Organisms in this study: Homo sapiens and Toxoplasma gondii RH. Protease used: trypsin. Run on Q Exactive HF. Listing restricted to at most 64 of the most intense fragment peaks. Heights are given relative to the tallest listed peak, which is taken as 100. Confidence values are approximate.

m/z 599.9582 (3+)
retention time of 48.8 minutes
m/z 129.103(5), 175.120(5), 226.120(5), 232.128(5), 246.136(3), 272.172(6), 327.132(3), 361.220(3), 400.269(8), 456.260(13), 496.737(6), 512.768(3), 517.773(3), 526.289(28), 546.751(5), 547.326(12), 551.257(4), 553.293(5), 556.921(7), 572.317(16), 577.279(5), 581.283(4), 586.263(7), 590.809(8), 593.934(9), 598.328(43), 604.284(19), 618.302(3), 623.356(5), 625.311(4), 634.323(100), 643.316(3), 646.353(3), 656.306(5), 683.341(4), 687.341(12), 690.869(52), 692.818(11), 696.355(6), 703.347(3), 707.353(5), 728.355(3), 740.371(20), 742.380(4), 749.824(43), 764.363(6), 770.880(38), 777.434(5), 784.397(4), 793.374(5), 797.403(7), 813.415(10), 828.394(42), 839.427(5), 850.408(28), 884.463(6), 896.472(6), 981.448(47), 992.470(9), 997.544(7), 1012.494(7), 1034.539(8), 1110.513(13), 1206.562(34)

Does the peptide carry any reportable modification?
Yes, the peptide carries carbamidomethylation on C4.

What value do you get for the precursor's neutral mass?
1796.853 Da, obtained as 3 × (m/z − 1.00728).

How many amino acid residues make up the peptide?
16 amino acid residues.

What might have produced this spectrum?
AADC(+57.02)ISEPVNREPPSR
ID confidence: 0.99

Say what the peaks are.
634.323 y11²⁺; 690.869 y12²⁺; 828.394 y14²⁺; 770.880 y13²⁺; 526.289 y9²⁺; 456.260 y4; 1034.539 y9-NH3; 590.809 y10²⁺; 175.120 y1; 625.311 y11-H2O²⁺; 517.773 y9-NH3²⁺

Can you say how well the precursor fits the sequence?
Taking 599.9565 as the calculated m/z, the error equals +2.9 ppm.

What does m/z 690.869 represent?
m/z 690.869: y12²⁺, the last 12 residues (ISEPVNREPPSR), charge 2+.

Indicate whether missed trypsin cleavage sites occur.
The number of missed sites is 1: after R11.

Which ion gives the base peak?
The ion y11²⁺ accounts for m/z 634.323: the last 11 residues (SEPVNREPPSR), charge 2+.